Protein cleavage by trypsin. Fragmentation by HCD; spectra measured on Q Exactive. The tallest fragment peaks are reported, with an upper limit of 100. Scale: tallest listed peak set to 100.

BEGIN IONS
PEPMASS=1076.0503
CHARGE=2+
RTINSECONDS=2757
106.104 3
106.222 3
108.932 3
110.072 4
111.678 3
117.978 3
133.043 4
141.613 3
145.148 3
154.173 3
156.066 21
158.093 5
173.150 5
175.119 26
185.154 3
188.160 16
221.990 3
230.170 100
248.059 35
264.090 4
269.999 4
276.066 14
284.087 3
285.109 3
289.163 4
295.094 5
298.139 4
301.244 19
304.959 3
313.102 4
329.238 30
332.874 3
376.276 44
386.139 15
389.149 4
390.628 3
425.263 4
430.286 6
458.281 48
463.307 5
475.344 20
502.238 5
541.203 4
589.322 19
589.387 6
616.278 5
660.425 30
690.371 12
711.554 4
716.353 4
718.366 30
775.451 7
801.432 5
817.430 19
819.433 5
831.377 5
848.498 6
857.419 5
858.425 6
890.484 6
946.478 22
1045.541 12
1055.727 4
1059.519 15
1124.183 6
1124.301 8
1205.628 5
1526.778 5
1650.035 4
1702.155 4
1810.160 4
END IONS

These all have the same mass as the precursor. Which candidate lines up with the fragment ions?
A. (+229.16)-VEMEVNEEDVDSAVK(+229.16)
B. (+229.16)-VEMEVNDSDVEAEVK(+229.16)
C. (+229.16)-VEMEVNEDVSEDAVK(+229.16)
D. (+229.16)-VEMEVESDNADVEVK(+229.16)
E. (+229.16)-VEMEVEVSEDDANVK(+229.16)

Choice E, (+229.16)-VEMEVEVSEDDANVK(+229.16). The number of matched b and y ions is 7 for A, 7 for B, 7 for C, 9 for D and 14 for E.

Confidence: near certain, 99%
Matched peaks: {"tag ion": 230.170, "a1": 301.244, "b1": 329.238, "y1": 376.276, "a2": 430.286, "b2": 458.281, "y2": 475.344, "b3": 589.322, "y3": 589.387, "y4": 660.425, "a4": 690.371, "b4": 718.366, "y5": 775.451, "b5": 817.430, "y6": 890.484, "b6": 946.478, "b7": 1045.541, "y9": 1205.628}